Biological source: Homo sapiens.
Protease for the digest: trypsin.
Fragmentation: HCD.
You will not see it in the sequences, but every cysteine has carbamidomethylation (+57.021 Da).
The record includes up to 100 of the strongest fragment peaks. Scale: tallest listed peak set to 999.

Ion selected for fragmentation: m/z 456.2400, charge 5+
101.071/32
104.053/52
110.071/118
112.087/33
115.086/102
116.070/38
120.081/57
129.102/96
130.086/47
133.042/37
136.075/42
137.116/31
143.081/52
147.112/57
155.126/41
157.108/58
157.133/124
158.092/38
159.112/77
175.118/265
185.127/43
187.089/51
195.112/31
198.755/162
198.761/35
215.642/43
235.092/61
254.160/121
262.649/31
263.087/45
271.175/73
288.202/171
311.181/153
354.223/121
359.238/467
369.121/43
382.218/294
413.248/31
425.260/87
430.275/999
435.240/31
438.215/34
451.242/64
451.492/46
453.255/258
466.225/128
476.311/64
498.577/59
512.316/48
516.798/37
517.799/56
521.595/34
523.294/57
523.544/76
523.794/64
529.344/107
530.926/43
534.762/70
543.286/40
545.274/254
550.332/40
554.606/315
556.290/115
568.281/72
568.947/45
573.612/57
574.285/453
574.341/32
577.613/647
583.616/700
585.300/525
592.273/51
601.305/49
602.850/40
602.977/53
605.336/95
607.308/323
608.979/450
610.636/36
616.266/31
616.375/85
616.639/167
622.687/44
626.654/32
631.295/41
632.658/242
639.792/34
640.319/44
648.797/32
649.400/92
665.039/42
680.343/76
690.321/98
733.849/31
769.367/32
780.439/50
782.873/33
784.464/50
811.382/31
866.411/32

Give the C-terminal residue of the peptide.
R, arginine.

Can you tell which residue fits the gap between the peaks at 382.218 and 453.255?
The gap comes to 71.037. The residue that fits is alanine (A), residue mass 71.037.

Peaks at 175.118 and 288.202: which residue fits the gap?
A difference of 113.084 is observed; it matches leucine or isoleucine (L/I), residue mass 113.084.

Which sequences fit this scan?
RPGAAASGERDDRGPPASVAALR (confident)

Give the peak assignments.
112.087 -> immonium R-NH3; 115.086 -> int AA-CO; 143.081 -> int AA; 157.108 -> y1-H2O+; 157.133 -> int AL-CO; 158.092 -> y1-NH3+; 175.118 -> y1+; 185.127 -> int AL; 195.112 -> int PP; 215.642 -> y4++; 254.160 -> b2+; 262.649 -> b6++; 271.175 -> y2-NH3+; 288.202 -> y2+; 311.181 -> b3+; 354.223 -> a4+; 359.238 -> y3+; 382.218 -> b4+; 413.248 -> y4-NH3+; 425.260 -> a5+; 430.275 -> y4+; 435.240 -> b5-H2O+; 453.255 -> b5+; 466.225 -> b14+++; 498.577 -> b15+++; 512.316 -> y5-NH3+; 529.344 -> y5+; 530.926 -> b16+++; 534.762 -> b11++; 554.606 -> b17+++; 556.290 -> y16+++; 583.616 -> b18+++; 585.300 -> y17+++; 592.273 -> b12++; 605.336 -> y12++; 608.979 -> y18+++; 616.375 -> y6+; 616.639 -> b19+++; 632.658 -> y19+++; 640.319 -> b20+++; 690.321 -> b14-NH3++; 784.464 -> y8+; 866.411 -> b18-NH3++

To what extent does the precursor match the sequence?
From the calculated m/z, 456.2420, an error of -4.3 ppm follows.

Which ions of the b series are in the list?
b2, b3, b4, b5, b6, b11, b12, b14, b15, b16, b17, b18, b19 and b20.

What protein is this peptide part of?
Breakpoint cluster region protein (BCR, P11274), residues 133 to 155.

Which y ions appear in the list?
y1, y2, y3, y4, y5, y6, y8, y12, y16, y17, y18 and y19.